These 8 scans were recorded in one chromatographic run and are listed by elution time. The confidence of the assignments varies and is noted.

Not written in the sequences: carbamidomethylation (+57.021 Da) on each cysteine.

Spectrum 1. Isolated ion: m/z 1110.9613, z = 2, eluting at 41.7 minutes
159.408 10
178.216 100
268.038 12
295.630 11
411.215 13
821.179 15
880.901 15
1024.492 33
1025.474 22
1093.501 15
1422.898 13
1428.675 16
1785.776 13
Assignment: CDCPSGDFEKPYCQVTTR at M+1 (60%)
Identified fragments: 1024.49 (y8); 1428.68 (y11)

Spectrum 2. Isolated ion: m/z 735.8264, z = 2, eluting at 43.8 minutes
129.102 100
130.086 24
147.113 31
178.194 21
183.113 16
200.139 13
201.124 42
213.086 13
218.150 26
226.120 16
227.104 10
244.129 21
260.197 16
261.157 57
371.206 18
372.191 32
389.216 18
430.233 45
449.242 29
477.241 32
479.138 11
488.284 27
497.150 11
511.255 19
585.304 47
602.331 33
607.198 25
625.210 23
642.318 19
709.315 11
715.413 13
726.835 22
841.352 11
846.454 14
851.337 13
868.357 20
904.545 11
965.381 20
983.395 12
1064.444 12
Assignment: EVDEQMLNVQNK with an aluminium ion in place of three protons (+23.958 Da); the site is not settled (90%)
Identified fragments: 129.10 (y1-H2O); 130.09 (y1-NH3); 147.11 (y1); 201.12 (a2); 244.13 (y2-NH3); 261.16 (y2); 371.21 (y3-H2O); 372.19 (y3-NH3); 389.22 (y3); 479.14 (b4-H2O); 488.28 (y4); 497.15 (b4); 585.30 (y5-NH3); 602.33 (y5); 607.20 (b5-H2O); 625.21 (b5); 715.41 (y6); 846.45 (y7); 1064.44 (b9-H2O)

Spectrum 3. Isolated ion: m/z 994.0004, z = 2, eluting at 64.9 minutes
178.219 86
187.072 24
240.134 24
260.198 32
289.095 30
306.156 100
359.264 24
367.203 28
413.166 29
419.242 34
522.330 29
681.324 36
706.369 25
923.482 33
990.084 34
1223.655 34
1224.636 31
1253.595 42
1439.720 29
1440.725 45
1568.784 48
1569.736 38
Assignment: PAHIESEGSGVCQLYVLK (90%)
Formula: C87H139N23O28S; Calculated mass: 1985.9881 Da; Explained intensity: 45%; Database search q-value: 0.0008; Taxon: Homo sapiens
Identified fragments: 260.20 (y2); 306.16 (b3); 359.26 (y3); 419.24 (b4); 522.33 (y4); 1223.66 (y11); 1439.72 (y13); 1440.73 (y13 isotope); 1568.78 (y14)

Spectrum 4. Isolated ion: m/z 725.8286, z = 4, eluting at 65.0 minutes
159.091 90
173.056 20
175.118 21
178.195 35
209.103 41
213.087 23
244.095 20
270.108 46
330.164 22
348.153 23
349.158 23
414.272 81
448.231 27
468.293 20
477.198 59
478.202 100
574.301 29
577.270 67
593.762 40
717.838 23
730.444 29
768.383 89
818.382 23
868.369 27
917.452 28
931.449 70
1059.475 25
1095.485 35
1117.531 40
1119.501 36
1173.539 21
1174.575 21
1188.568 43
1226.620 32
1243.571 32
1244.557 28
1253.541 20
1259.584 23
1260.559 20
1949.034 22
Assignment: GPN[Deamidated]GASAGVAAQHSQCFAAWYGHCPGLK (85%)
Formula: C126H182N38O38S2; Calculated mass: 2899.2919 Da; Explained intensity: 48%; Taxon: Homo sapiens
Identified fragments: 159.09 (Imm-W); 173.06 (int(N[Deamidated]G)); 213.09 (int(PN[Deamidated])); 244.10 (int(N[Deamidated]GA)); 270.11 (b3); 414.27 (y4); 574.30 (y5); 768.38 (y7); 931.45 (y8); 1059.48 (y18++); 1095.49 (b22++); 1117.53 (y9); 1119.50 (b13); 1188.57 (y10); 1243.57 (y23-NH3++); 1259.58 (y11)

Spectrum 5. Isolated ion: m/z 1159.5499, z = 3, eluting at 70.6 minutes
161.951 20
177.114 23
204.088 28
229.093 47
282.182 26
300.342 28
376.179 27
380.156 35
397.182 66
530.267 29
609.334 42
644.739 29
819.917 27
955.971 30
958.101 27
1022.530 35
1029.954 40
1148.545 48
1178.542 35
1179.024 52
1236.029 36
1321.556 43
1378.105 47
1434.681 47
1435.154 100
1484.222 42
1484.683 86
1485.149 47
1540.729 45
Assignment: NNPAIVIIGNN[Deamidated]GQIHYDHQNDGASQALASCQR (75%); alternatively NNPAIVIIGNNGQIHYDHQN[Deamidated]DGASQALASCQR (10%)
Same sequence; the site is what is uncertain.
Taxon: Homo sapiens
Identified fragments, taking the likeliest candidate: 229.09 (b2); 282.18 (int(PAI)); 380.16 (b4-NH3); 397.18 (b4); 609.33 (b6); 1148.55 (y11); 1178.54 (y21++); 1236.03 (y22++); 1321.56 (y24++); 1378.11 (y25++); 1434.68 (y26++); 1540.73 (y28++)

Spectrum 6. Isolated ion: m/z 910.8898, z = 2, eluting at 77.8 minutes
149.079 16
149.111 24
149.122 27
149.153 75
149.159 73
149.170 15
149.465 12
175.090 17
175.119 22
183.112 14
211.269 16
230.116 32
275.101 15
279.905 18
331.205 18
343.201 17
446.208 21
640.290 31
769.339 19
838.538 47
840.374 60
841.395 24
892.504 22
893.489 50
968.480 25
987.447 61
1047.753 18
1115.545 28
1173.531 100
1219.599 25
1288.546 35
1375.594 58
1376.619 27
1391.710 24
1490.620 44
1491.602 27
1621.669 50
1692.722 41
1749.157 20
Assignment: KAMDSDWFAENYMGR (99%)
Formula: C79H113N21O25S2; Calculated mass: 1819.7658 Da; Explained intensity: 44%; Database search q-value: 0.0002; Taxon: Homo sapiens; Peptide ends: one end was not made by the enzyme
Identified fragments: 175.12 (y1); 183.11 (b2-NH3); 446.21 (b4); 640.29 (y5); 769.34 (y6); 840.37 (y7); 987.45 (y8); 1173.53 (y9); 1288.55 (y10); 1375.59 (y11); 1490.62 (y12); 1621.67 (y13); 1692.72 (y14)

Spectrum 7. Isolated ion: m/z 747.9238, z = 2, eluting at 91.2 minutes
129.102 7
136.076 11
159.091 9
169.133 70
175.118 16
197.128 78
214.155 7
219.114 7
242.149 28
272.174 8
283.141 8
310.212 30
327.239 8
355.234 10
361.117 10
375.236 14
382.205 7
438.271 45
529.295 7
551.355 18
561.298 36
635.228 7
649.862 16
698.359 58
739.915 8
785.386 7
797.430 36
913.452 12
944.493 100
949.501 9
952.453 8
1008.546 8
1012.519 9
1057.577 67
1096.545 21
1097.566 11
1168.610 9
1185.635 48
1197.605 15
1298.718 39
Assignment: PVLQIFVHGESLR (99%)
Formula: C69H111N19O18; Calculated mass: 1493.8354 Da; Explained intensity: 79%; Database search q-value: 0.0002; Taxon: Homo sapiens; Peptide ends: one end was not made by the enzyme
Identified fragments: 169.13 (a2); 175.12 (y1); 197.13 (b2); 214.16 (int(LQ-CO)); 242.15 (int(LQ)); 310.21 (b3); 355.23 (int(LQI)); 375.24 (y3); 438.27 (b4); 529.30 (y9++); 551.36 (b5); 561.30 (y5); 649.86 (y11++); 698.36 (y6); 797.43 (y7); 944.49 (y8); 1057.58 (y9); 1168.61 (y10-NH3); 1185.64 (y10); 1298.72 (y11)

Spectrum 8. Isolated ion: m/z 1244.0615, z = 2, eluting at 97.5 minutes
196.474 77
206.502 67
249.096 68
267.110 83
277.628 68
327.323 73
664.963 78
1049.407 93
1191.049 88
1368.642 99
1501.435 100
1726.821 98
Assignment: EHDSYQVCVTDLNTTLDNFSK at M+1 (60%)
Identified fragments: 249.10 (b2-H2O); 267.11 (b2); 1368.64 (y12); 1726.82 (y15)

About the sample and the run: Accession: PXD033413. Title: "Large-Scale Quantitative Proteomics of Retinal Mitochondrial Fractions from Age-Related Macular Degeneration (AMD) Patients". Organism(s): Homo sapiens. The sample: material: retinal pigment epithelium, organelle-enriched fraction; clinical group: no AMD (Minnesota Grading System stage 1). The peptides result from digestion with trypsin. Run on Orbitrap Fusion Lumos.